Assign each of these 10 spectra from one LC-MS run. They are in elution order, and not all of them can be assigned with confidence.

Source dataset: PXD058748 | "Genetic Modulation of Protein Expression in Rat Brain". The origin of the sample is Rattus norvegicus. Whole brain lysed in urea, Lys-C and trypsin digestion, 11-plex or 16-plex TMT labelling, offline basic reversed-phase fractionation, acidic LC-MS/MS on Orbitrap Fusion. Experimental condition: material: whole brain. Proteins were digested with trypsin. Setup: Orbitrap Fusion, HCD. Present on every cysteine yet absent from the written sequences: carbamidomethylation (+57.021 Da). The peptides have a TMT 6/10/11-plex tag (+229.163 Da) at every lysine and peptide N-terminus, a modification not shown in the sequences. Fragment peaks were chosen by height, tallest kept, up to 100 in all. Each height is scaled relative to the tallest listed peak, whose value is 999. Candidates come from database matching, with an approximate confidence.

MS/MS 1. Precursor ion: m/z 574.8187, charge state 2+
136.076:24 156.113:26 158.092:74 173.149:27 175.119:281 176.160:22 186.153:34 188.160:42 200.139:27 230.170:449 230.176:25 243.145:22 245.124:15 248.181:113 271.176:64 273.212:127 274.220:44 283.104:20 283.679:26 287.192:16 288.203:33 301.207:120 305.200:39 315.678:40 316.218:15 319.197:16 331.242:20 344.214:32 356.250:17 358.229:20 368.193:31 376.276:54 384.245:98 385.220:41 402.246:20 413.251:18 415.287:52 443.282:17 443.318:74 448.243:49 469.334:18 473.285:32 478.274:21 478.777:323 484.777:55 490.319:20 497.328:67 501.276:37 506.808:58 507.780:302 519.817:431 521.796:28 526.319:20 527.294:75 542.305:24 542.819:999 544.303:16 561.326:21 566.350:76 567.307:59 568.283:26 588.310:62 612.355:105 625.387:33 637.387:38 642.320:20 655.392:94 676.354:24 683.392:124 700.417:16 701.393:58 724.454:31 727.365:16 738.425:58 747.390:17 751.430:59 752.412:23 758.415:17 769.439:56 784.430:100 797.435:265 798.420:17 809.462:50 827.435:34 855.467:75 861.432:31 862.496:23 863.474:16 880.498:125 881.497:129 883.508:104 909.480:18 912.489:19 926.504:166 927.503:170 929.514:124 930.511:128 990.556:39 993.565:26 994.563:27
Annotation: -
Ranking: unidentified

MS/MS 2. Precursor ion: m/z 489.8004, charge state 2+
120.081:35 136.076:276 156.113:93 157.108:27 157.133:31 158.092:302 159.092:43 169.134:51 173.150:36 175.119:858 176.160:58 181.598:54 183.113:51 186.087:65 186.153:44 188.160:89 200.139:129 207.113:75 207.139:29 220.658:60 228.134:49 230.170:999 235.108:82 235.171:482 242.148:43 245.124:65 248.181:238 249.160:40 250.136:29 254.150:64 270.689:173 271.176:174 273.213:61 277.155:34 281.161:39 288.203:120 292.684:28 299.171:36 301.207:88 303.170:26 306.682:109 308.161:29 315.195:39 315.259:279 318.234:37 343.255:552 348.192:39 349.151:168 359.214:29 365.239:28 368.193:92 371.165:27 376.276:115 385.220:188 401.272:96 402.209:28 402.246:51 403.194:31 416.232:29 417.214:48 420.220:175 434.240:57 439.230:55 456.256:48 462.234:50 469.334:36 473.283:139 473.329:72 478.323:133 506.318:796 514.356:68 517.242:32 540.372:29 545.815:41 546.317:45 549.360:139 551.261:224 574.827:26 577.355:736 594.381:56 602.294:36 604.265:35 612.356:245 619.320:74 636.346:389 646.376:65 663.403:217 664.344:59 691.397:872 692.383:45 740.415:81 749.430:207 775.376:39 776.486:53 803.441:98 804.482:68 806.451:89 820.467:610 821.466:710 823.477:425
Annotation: -
Ranking: unknown

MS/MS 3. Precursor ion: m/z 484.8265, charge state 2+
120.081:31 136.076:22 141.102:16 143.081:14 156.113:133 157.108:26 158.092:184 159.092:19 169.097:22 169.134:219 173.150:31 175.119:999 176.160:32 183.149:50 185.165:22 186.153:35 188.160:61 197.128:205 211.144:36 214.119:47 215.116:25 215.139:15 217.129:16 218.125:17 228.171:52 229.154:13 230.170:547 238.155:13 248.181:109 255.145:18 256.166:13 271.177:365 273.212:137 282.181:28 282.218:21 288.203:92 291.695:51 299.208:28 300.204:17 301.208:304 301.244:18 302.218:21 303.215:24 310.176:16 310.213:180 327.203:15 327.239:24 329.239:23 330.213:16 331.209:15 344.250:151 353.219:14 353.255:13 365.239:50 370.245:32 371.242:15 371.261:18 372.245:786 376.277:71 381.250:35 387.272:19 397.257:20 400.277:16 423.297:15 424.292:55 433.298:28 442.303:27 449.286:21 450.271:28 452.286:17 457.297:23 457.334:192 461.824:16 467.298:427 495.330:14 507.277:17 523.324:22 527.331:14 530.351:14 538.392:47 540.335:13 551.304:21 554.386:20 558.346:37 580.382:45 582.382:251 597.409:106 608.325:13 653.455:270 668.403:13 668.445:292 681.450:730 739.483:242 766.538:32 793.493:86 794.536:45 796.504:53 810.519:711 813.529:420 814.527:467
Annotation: -
Ranking: unassigned

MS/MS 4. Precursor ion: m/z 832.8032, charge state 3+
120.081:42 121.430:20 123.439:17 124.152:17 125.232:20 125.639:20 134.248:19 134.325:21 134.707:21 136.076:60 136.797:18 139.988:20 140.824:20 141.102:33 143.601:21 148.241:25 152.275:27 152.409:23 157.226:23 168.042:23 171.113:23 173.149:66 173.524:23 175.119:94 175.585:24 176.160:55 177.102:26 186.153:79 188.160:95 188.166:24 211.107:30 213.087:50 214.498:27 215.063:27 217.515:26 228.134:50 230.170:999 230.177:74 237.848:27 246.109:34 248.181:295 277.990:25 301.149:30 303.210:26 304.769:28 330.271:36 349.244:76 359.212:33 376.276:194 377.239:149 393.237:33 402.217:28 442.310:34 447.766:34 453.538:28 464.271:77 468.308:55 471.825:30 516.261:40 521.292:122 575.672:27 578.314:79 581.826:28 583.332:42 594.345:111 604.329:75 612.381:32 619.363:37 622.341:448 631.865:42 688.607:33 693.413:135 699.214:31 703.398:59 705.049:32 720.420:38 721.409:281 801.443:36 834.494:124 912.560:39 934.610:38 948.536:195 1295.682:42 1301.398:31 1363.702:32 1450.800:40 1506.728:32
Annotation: 120.08 = imm. F, 230.17 = tag ion, 246.11 = internal-SGT, 349.24 = a1, 376.28 = y1, 377.24 = b1, 464.27 = b2, 521.29 = b3, 594.35 = a4, 604.33 = b4-H2O, 619.36 = y7(2+), 622.34 = b4, 693.41 = a5, 703.40 = b5-H2O, 721.41 = b5, 834.49 = b6, 934.61 = y4, 948.54 = b7
Ranking:
1. FSGTVLNVPDTSDNSKK	confident
Elemental formula: C101[13C]12H185N24[15N]3O35
Error: +1.5 ppm
Intensity explained: 55%
Cleavages seen: 10 of 16
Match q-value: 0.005
Source protein: Serine/threonine-protein kinase MRCK beta (Cdc42bpb, Q7TT49)
Species: Rattus norvegicus
Stretches of unproven order: V8-D10, T11-D13, N14-K16

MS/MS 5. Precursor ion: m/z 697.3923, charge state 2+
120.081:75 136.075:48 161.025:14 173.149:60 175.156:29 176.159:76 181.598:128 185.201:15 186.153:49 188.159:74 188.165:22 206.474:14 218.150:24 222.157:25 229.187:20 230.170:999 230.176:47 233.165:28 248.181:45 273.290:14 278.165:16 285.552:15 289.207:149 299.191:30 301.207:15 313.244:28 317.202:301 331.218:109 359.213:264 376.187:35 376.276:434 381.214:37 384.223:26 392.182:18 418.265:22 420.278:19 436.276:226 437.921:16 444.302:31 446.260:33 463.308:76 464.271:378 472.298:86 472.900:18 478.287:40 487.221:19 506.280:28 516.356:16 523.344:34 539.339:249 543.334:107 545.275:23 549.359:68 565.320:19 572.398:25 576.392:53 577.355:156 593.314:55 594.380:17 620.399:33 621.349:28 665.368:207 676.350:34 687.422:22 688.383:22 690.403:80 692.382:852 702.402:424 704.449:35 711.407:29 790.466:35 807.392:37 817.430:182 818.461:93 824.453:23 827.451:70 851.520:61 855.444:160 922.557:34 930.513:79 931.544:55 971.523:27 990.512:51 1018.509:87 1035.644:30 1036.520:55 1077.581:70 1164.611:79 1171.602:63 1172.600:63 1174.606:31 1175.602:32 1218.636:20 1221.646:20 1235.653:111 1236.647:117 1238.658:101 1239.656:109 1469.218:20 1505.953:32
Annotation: 120.08 = imm. F, 136.08 = imm. Y, 230.17 = tag ion, 289.21 = a1, 317.20 = b1, 376.28 = y1, 392.18 = internal-YEV, 436.28 = a2, 446.26 = b2-H2O, 464.27 = b2, 539.34 = y2, 620.40 = y3-H2O, 688.38 = parent-H2O(2+), 827.45 = a5, 855.44 = b5, 930.51 = y5, 990.51 = a6, 1018.51 = b6, 1077.58 = y6
Ranking:
1. SFYEVYK	unlikely
Further peaks fit a co-eluting peptide: ELAFQISK (2+), giving 463.31 = y2, 472.30 = b2, 543.33 = b3, 576.39 = y3, 690.40 = b4, 704.45 = y4, 818.46 = b5, 851.52 = y5, 922.56 = y6, 931.54 = b6, 1035.64 = y7

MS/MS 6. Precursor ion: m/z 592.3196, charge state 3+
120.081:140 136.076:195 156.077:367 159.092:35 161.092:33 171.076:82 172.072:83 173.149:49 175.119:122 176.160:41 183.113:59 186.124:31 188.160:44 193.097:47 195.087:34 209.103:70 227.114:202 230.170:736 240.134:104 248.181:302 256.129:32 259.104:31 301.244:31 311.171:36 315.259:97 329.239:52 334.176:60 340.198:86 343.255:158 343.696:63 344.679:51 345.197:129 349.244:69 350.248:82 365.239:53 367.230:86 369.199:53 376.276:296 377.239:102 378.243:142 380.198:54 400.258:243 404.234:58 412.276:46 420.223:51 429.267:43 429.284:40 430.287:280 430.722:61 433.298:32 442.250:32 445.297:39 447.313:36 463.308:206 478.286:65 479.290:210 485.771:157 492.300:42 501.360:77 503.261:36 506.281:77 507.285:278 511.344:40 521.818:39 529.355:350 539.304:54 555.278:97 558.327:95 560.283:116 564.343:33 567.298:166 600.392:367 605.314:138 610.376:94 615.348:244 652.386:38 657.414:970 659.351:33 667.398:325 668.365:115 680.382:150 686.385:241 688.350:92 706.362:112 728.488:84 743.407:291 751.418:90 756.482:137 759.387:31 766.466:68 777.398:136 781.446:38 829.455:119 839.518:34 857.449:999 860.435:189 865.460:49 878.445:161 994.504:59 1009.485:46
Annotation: 120.08 = imm. F, 136.08 = imm. Y, 230.17 = tag ion, 345.20 = b1, 376.28 = y1, 442.25 = b2, 445.30 = y2-H2O, 463.31 = y2, 605.31 = b3, 610.38 = y3, 667.40 = y4, 688.35 = b4-H2O, 706.36 = b4, 759.39 = b5-H2O, 766.47 = y5, 777.40 = b5, 860.44 = b6-H2O, 878.45 = b6, 1009.49 = b7
Ranking:
1. DPYTATMVGFSK	confident
Elemental formula: C75[13C]8H129N15[15N]2O23S
Error: -0.4 ppm
Intensity explained: 24%
Cleavages seen: 11 of 11
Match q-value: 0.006
Source protein: TBC1 domain family, member 15 (Tbc1d15, F7EZ89)
Species: Rattus norvegicus
Stretches of unproven order: none

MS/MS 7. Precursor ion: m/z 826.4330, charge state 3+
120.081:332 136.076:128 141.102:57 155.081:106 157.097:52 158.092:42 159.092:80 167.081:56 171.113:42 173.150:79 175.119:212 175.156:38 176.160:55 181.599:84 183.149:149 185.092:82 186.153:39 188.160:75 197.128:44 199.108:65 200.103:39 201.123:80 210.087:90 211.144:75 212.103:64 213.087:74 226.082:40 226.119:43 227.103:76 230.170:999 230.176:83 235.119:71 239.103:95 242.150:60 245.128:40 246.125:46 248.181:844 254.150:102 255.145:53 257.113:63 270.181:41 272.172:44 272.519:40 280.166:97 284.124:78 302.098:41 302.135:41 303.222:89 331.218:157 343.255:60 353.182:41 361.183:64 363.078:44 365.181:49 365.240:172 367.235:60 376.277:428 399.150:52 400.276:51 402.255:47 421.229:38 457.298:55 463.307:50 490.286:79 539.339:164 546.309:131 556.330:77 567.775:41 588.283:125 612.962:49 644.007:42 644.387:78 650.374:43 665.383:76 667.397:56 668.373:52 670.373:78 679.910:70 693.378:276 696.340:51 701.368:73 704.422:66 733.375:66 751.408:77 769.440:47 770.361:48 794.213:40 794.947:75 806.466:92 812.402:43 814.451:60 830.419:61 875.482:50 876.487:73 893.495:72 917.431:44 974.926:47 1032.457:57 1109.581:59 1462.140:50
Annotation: 120.08 = imm. F, 136.08 = imm. Y, 230.17 = tag ion, 303.22 = a1, 331.22 = b1, 376.28 = y1, 402.26 = b2, 539.34 = y2, 546.31 = b4, 650.37 = y3-NH3, 665.38 = a5, 667.40 = y3, 693.38 = b5, 806.47 = b6, 875.48 = b7-H2O, 893.50 = b7
Ranking:
1. TASGFISPLSAECM(ox)LQYK	probable
Elemental formula: C104[13C]8H179N23[15N]2O33S2
Error: +1.0 ppm
Intensity explained: 33%
Cleavages seen: 9 of 17
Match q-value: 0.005
Source protein: Protein phosphatase 1 regulatory subunit 21 (Ppp1r21, F1LYZ8)
Species: Rattus norvegicus
Stretches of unproven order: S3-G4, P8-L15

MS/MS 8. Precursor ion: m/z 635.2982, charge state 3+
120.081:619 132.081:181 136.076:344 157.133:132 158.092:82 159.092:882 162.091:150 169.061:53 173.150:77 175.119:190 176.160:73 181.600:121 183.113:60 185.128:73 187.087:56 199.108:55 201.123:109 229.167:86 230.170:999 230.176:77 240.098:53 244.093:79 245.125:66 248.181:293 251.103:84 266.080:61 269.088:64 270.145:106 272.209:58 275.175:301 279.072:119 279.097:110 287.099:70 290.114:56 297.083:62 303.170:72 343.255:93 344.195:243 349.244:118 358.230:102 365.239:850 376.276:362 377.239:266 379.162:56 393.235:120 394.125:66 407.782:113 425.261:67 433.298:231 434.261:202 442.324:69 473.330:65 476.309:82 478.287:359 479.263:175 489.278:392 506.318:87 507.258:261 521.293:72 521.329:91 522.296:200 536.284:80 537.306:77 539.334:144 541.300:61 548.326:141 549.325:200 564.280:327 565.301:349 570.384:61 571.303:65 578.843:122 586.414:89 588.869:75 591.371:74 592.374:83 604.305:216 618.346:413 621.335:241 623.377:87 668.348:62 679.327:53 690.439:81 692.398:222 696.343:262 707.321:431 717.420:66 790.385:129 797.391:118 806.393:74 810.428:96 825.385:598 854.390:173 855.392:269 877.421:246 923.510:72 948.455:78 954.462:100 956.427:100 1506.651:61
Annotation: 120.08 = imm. F, 158.09 = y1-NH3, 159.09 = imm. W, 175.12 = y1, 230.17 = tag ion, 245.13 = y2-NH3, 434.26 = b2, 489.28 = y5, 537.31 = a3, 565.30 = b3, 604.31 = y6, 668.35 = a4, 696.34 = b4, 790.39 = y7, 797.39 = a5, 825.39 = b5, 877.42 = y8, 948.46 = y9, 956.43 = b6
Ranking:
1. GFMMEMASWDGGISR	probable
Elemental formula: C79[13C]4H127N20[15N]O24S3
Error: +5.2 ppm
Intensity explained: 33%
Cleavages seen: 10 of 14
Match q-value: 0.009
Source protein: FERRY endosomal RAB5 effector complex subunit 3 (Ferry3, D4A770)
Species: Rattus norvegicus
Stretches of unproven order: G1-F2, G11-S14

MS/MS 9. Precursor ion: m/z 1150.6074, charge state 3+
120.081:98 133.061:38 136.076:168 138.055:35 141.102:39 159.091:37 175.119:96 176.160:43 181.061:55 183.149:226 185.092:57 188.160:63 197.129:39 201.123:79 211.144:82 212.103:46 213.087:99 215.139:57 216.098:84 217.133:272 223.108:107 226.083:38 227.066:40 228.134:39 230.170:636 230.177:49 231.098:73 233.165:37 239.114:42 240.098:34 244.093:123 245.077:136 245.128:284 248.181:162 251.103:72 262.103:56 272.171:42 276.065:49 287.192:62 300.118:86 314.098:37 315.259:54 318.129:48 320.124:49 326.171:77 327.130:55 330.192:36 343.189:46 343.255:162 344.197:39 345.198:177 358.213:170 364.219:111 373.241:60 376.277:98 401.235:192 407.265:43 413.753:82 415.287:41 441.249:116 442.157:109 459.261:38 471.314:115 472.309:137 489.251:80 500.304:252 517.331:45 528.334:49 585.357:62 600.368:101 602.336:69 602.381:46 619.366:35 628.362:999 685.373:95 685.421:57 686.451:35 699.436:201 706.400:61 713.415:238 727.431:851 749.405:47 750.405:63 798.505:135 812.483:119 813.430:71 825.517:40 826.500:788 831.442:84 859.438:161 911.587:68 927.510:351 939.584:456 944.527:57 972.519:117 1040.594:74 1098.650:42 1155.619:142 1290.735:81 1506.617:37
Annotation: 120.08 = imm. F, 175.12 = y1, 230.17 = tag ion, 272.17 = y2, 315.26 = a1, 343.26 = b1, 471.31 = b2, 528.33 = b3, 585.36 = b4, 685.42 = a5, 686.45 = y4, 713.42 = b5, 812.48 = b6, 927.51 = b7, 1040.59 = b8, 1155.62 = b9, 1290.74 = y9
Ranking:
1. IQGGQVDIDCLSMDTALIFTENIGKPR	probable
Elemental formula: C144[13C]8H251N37[15N]2O47S2
Error: -2.8 ppm
Intensity explained: 20%
Cleavages seen: 13 of 26
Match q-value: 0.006
Source protein: Reelin (Reln, P58751)
Species: Rattus norvegicus
Stretches of unproven order: C10-I18, F19-I23, G24-K25

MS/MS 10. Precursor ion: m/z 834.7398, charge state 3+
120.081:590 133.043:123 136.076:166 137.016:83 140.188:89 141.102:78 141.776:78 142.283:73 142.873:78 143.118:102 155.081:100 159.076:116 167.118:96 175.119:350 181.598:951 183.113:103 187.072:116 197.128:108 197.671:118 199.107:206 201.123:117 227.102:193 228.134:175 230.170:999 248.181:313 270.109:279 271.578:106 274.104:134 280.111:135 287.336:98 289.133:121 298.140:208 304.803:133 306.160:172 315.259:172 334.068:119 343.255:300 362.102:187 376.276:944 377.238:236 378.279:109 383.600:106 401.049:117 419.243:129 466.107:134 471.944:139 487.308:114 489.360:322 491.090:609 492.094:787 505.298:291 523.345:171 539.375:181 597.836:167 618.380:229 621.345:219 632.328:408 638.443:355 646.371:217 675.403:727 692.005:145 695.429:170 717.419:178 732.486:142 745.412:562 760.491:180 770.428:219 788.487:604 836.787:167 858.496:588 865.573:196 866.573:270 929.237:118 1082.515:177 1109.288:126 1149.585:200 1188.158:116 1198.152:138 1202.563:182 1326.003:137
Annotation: 120.08 = imm. F, 133.04 = imm. C(cam), 175.12 = y1, 230.17 = tag ion, 289.13 = y2-NH3, 306.16 = y2, 362.10 = internal-MDD, 377.24 = b1, 419.24 = y3, 505.30 = b2, 618.38 = b3, 646.37 = y5, 675.40 = b4, 760.49 = a5, 788.49 = b5, 1082.52 = y8, 1149.59 = b8
Ranking:
1. FQLGIMDDAAECFENLLMR	confident
Elemental formula: C106[13C]4H173N26[15N]O33S3
Error: +0.8 ppm
Intensity explained: 29%
Cleavages seen: 11 of 18
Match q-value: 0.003
Source protein: Ubiquitin carboxyl-terminal hydrolase 54 (Usp54, Q6IE24)
Species: Rattus norvegicus
Stretches of unproven order: M6-D8, A9-E11, C12-E14, N15-L16